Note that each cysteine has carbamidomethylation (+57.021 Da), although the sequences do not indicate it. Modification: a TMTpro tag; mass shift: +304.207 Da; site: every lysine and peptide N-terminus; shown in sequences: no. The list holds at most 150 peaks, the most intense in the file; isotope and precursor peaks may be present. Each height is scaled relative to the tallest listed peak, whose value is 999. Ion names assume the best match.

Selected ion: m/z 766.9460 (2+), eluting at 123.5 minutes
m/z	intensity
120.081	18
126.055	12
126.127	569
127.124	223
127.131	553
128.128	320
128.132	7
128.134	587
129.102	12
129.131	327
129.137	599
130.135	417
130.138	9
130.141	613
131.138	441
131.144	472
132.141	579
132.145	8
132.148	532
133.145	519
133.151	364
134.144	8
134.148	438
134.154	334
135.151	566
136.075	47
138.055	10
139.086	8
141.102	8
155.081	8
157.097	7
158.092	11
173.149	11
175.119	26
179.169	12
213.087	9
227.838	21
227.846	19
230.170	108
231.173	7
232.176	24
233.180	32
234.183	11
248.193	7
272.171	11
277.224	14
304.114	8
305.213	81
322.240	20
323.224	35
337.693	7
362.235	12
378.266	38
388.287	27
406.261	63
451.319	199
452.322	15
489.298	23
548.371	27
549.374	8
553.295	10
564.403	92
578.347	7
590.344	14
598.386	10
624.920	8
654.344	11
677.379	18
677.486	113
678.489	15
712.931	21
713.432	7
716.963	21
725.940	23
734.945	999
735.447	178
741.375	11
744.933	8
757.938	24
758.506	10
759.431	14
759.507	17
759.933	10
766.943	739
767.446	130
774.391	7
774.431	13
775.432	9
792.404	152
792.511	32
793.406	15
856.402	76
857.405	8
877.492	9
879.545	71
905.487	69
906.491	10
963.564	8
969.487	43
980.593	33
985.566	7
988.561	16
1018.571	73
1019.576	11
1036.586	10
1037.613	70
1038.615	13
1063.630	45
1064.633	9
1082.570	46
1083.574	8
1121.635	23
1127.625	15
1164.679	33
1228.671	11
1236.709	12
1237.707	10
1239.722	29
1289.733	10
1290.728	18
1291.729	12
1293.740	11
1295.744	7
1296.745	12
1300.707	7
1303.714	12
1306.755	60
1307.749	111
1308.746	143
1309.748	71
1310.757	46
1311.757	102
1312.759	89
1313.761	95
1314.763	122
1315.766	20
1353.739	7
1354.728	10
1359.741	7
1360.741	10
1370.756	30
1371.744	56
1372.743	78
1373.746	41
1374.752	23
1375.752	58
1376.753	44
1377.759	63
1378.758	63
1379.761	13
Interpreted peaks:
y1 451.319
y2 564.403
y3 677.486
y4 792.511
y5 879.545
y6 980.593
y7 1127.625
b1 406.261
b2 553.295
b3 654.344
b4 741.375
b5 856.402
b6 969.487
b7 1082.570
y6-NH3 963.564
y7-CH4SO 1063.630
b2-CH4SO 489.298
b3-CH4SO 590.344
b4-CH4SO 677.379
b5-CH4SO 792.404
b6-CH4SO 905.487
b7-CH4SO 1018.571
a1 378.266
parent-CH4SO^2 734.945
parent-H2O^2 757.938
parent^2 766.943
internal TSD 304.114
tag ion 305.213
reporter ion 126.127
reporter ion 127.124
reporter ion 127.131
reporter ion 128.128
reporter ion 128.132
reporter ion 128.134
reporter ion 129.131
reporter ion 129.137
reporter ion 130.135
reporter ion 130.138
reporter ion 130.141
reporter ion 131.138
reporter ion 131.144
reporter ion 132.141
reporter ion 132.145
reporter ion 132.148
reporter ion 133.145
reporter ion 133.151
reporter ion 134.144
reporter ion 134.148
reporter ion 134.154
reporter ion 135.151
y1 M+1 452.322
y3 M+1 678.489
parent-CH4SO^2 M+1 735.447
parent^2 M+1 767.446
b5-CH4SO M+1 793.406
b5 M+1 857.405
b6-CH4SO M+1 906.491
b7-CH4SO M+1 1019.576
y7-CH4SO M+1 1064.633
b7 M+1 1083.574
Call: TM[Oxidation]TSDILK - almost certain
Chemical formula: C54[13C]14H119N11[15N]4O21S
Precursor error: -0.1 ppm
Backbone bonds with an ion: 7 of 7
Source protein: Mitotic spindle assembly checkpoint protein MAD2B (MAD2L2, Q9UI95)
Species: Homo sapiens
Residues whose order the peaks leave open: none

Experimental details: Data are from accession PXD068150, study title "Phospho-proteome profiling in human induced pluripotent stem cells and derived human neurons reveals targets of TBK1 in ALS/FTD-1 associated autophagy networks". Sampled organism(s): Homo sapiens. Conditions of this sample: method: TMTpro 18-plex, Orbitrap HCD MS2. Enzyme: trypsin. Fragmentation mode: HCD.